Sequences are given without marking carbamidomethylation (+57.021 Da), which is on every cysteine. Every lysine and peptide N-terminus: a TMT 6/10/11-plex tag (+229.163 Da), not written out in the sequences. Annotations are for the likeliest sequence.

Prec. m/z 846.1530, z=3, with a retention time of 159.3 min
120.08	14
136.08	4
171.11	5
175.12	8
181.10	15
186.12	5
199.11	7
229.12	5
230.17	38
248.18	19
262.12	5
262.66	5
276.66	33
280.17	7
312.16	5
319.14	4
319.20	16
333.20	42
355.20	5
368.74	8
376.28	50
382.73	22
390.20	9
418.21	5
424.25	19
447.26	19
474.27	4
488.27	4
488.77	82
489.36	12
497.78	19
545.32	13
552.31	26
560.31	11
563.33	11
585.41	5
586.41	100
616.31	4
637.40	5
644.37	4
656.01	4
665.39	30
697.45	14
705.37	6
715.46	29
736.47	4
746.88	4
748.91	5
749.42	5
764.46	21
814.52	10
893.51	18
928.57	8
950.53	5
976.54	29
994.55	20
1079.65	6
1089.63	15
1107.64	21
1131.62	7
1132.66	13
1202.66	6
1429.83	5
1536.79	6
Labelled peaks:
- y1 +K, 376.28
- y2 +L, 489.36
- y3 +P, 586.41
- y4 +E, 715.46
- y5 +V, 814.52
- y6 +N, 928.57
- y8 +GF, 1132.66
- y11 +PTV, 1429.83
- b2 +GH, 424.25
- b3 +Q, 552.31
- b3++, 276.66
- b4 +L, 665.39
- b4++, 333.20
- b5 +V, 764.46
- b5++, 382.73
- b6 +E, 893.51
- b6++, 447.26
- b7 +T, 994.55
- b7++, 497.78
- b8 +L, 1107.64
- y4-H2O, 697.45
- b7-H2O, 976.54
- b7-H2O++, 488.77
- b8-H2O, 1089.63
- b8-H2O++, 545.32
- b10-H2O++, 644.37
- a4, 637.40
- a5, 736.47
- a8, 1079.65
- int. PT-CO, 171.11
- int. PT-H2O, 181.10
- int. PT, 199.11
- int. VE, 229.12
- int. FN, 262.12
- int. GFN, 319.14
- int. PTVG, 355.20
- int. VGFN, 418.21
- int. PTVGFN, 616.31
- immonium F, 120.08
- whole tag, 230.17
Candidates:
1) GHQLVETLPTVGFNVEPLK (very strong, 99%)
Calculated mass: 2535.4467 Da
Error: -3.7 ppm
Matched intensity: 83%
Bond coverage: 14 of 18
Protein match: ADP-ribosylation factor-like protein 11 (ARL11, Q969Q4)
Protein's organism: Homo sapiens
Measured neutral mass: 2535.437 Da

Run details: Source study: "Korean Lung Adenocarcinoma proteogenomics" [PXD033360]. Species of origin: Homo sapiens. Sample conditions: material: lung tissue; clinical group: never-smoker lung adenocarcinoma without EGFR or ALK alteration; extract: tryptic peptides, high-pH reversed-phase fraction, global proteome; fraction: 7. Digested with trypsin. Instrument and fragmentation method: Q Exactive, HCD.